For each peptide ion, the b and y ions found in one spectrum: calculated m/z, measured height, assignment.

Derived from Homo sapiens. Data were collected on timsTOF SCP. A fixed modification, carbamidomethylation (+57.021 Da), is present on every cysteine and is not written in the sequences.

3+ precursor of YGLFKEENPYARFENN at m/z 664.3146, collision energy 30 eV
334.176:775 b3
679.316:134 y5
738.382:656 b6
750.353:999 y6
913.416:313 y7
914.437:149 y15(2+)
929.942:462 b15(2+)
981.468:403 b8

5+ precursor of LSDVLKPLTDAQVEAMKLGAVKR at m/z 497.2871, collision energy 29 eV
415.219:670 b4
451.784:670 y8(2+)
530.341:721 y5
551.824:999 y10(2+)
643.425:860 y6
656.398:670 b6
771.520:266 y7
973.598:405 y9

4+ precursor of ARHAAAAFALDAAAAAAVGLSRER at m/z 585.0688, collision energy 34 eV
218.624:567 b4(2+)
228.146:122 b2
289.662:670 b6(2+)
325.180:567 b7(2+)
365.204:193 b3
398.714:857 b8(2+)
434.233:928 b9(2+)
444.257:432 y8(2+)
460.263:993 y3
479.775:335 y9(2+)
490.775:316 b10(2+)
507.279:135 b5
515.294:451 y10(2+)
547.295:412 y4
548.288:638 b11(2+)
550.812:690 y11(2+)
578.316:528 b6
586.331:999 y12(2+)
621.849:342 y13(2+)
649.353:419 b7
660.379:374 y5
679.363:767 y14(2+)
717.400:329 y6
735.905:574 y15(2+)
761.400:445 b17(2+)
771.423:290 y16(2+)
796.421:219 b8
816.469:316 y7
839.445:380 b19(2+)
867.458:380 b9
887.506:361 y8
958.543:206 y9

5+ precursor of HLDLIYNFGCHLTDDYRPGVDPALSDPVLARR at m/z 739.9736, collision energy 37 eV
251.150:189 b2
331.220:116 y2
356.235:999 y6(2+)
366.177:107 b3
413.748:138 y7(2+)
435.229:119 b7(2+)
479.261:225 b4
513.806:170 y9(2+)
515.341:73 y4
592.345:206 b5
597.851:177 y11(2+)
614.410:177 y5
655.365:158 y12(2+)
711.462:141 y6
733.410:218 y14(2+)
755.409:24 b6
781.936:194 y15(2+)
792.885:124 b13(2+)
869.452:133 b7
907.912:238 b15(2+)
941.518:148 y17(2+)
1026.605:95 y9
1097.643:65 y10
1251.579:56 b21(2+)

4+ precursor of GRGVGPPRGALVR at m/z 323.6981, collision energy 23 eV
271.151:687 b3
274.187:510 y2
336.219:843 y6(2+)
384.746:728 y7(2+)
387.271:291 y3
427.241:677 b5
433.272:677 y8(2+)
453.257:593 b10(2+)
461.783:791 y9(2+)
515.330:999 y5

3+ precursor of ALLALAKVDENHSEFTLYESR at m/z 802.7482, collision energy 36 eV
369.250:442 b4
482.334:599 b5
553.371:210 b6
638.356:999 b12(2+)
667.341:568 y5
681.872:736 b13(2+)
863.389:683 y14(2+)
962.955:452 y16(2+)
1019.497:368 y17(2+)
1055.016:641 y18(2+)
1111.558:273 y19(2+)
1131.532:105 y9

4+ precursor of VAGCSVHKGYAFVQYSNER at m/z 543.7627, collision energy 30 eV
253.122:156 y4(2+)
304.162:58 y2
388.165:115 b4
418.204:141 y3
448.724:288 b9(2+)
475.197:127 b5
505.237:999 y4
530.256:285 b10(2+)
557.270:80 y9(2+)
565.774:76 b11(2+)
574.265:90 b6
639.308:214 b12(2+)
668.300:870 y5
688.843:127 b13(2+)
711.324:161 b7
731.360:139 y12(2+)
796.358:478 y6
895.427:163 y7
896.441:22 b9
1042.495:158 y8
1059.504:24 b10
1130.541:105 b11
1277.609:44 b12

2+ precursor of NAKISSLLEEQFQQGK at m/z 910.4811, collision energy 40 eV
314.182:683 b3
332.193:632 y3
427.266:923 b4
460.251:708 y4
514.298:443 b5
601.330:493 b6
607.320:999 y5
714.414:253 b7
735.378:557 y6
827.499:569 b8
864.421:721 y7
956.541:405 b9
993.464:873 y8
1106.548:480 y9
1506.780:329 y13

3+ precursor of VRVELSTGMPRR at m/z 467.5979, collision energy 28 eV
256.177:338 b2
331.220:338 y2
342.706:676 b6(2+)
355.245:407 b3
359.195:553 y6(2+)
402.711:807 y7(2+)
421.740:507 b8(2+)
428.273:876 y3
459.253:684 y8(2+)
484.288:500 b4
523.774:999 y9(2+)
559.313:453 y4
573.308:592 y10(2+)
597.372:853 b5
613.837:645 b11(2+)
616.335:230 y5
651.359:353 y11(2+)
684.404:630 b6
717.382:407 y6
804.414:507 y7
842.473:307 b8
973.514:77 b9